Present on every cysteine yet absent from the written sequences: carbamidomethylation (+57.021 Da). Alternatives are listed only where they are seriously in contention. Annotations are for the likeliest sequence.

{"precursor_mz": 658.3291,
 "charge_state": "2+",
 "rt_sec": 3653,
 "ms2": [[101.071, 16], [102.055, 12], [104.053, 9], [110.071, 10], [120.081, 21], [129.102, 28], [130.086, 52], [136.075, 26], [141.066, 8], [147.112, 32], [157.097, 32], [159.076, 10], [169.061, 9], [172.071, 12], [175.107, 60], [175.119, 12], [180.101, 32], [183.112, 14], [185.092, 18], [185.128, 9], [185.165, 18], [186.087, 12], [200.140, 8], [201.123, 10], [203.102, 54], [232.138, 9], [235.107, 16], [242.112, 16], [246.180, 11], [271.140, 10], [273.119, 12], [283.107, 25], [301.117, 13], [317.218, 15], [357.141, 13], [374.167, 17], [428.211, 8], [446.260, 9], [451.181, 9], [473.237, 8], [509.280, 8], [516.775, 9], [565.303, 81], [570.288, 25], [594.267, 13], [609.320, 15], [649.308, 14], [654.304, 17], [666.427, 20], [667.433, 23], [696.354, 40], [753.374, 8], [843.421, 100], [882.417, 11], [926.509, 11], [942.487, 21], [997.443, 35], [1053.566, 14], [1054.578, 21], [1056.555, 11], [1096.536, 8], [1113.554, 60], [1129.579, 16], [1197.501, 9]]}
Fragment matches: 147.112 = y1 | 246.180 = y2 | 317.218 = y3 | 446.260 = y4 | 609.320 = y5 | 696.354 = y6 | 843.421 = y7 | 942.487 = y8 | 1113.554 = y10 | 203.102 = b2 | 374.167 = b4 | 473.237 = b5 | 129.102 = y1-H2O | 130.086 = y1-NH3 | 1096.536 = y10-NH3 | 185.092 = b2-H2O | 242.112 = b3-H2O | 357.141 = b4-NH3 | 175.107 = a2 | 141.066 = int. TG-H2O | 159.076 = int. TG | 172.071 = int. GN | 235.107 = int. FS | 271.140 = int. GNV | 273.119 = int. TGN | 451.181 = int. SYEA | 102.055 = imm(E) | 120.081 = imm(F) | 136.075 = imm(Y)
Sequence: TTGNVFSYEAVK
Probability correct: 0.99
PTMs: none; Formula: C59H90N14O20; Precursor error: -1.5 ppm; Explained intensity: 55%; Bonds covered: 9 of 11; Observed mass: 1314.644 Da; Order taken from the database: G3-N4

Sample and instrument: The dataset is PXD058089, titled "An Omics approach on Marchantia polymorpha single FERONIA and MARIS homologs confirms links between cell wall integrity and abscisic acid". Taxon: Marchantia polymorpha. Sample conditions: run type: fraction series; material: thallus with rhizoids; pooled conditions: Tak-1, Tak-2, Mpfer-1, Mpmri-1; extract: strong cation exchange fractionation; fraction: SCX fraction 5. Peptides were produced with trypsin as the protease. The instrument was Q Exactive Plus, and the fragmentation method was HCD.